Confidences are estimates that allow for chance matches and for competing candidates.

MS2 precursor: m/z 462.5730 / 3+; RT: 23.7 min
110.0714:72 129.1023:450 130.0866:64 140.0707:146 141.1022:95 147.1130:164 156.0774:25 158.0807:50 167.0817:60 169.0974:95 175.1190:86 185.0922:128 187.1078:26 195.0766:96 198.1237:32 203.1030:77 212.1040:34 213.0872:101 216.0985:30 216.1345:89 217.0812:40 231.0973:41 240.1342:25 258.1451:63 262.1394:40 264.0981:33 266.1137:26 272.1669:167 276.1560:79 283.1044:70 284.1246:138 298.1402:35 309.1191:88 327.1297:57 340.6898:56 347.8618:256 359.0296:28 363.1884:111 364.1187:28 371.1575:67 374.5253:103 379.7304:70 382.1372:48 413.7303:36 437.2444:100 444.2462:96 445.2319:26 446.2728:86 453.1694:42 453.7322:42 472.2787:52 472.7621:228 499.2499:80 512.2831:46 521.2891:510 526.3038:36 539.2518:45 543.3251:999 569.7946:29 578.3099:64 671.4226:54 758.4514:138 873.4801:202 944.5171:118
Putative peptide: ETNPADSKPGTIR
P(correct): 0.99
Chemical formula: C57H96N18O22; Monoisotopic mass: 1384.6947 Da; Precursor mass error: +1.8 ppm; Bond coverage: 9 of 12; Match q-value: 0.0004; Protein: Nucleoside diphosphate kinase (nme2b.1, A0AB13A7B3); Neutral mass: 1384.697 Da; Peptide ends: one end was not made by the enzyme; Order taken from the database: E1-T2, G10-I12
Interpreted peaks: 175.1190 [y1], 446.2728 [y4], 543.3251 [y5], 272.1669 [y5²⁺], 671.4226 [y6], 758.4514 [y7], 379.7304 [y7²⁺], 873.4801 [y8], 437.2444 [y8²⁺], 944.5171 [y9], 472.7621 [y9²⁺], 521.2891 [y10²⁺], 347.8618 [y10³⁺], 578.3099 [y11²⁺], 231.0973 [b2], 526.3038 [y5-NH3], 512.2831 [y10-H2O²⁺], 569.7946 [y11-NH3²⁺], 213.0872 [b2-H2O], 327.1297 [b3-H2O], 203.1030 [a2], 141.1022 [int(PA-CO)], 169.0974 [int(PA)], 198.1237 [int(SK-H2O)], 212.1040 [int(NP)], 216.0985 [int(TN)], 216.1345 [int(SK)], 284.1246 [int(PAD)], 371.1575 [int(PADS)], 499.2499 [int(PADSK)]

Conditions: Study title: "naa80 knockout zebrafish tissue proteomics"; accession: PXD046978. Source species: Danio rerio. Enzymatic digestion was performed using trypsin. The mass spectrometer used was Orbitrap Exploris 480, with HCD as the fragmentation method.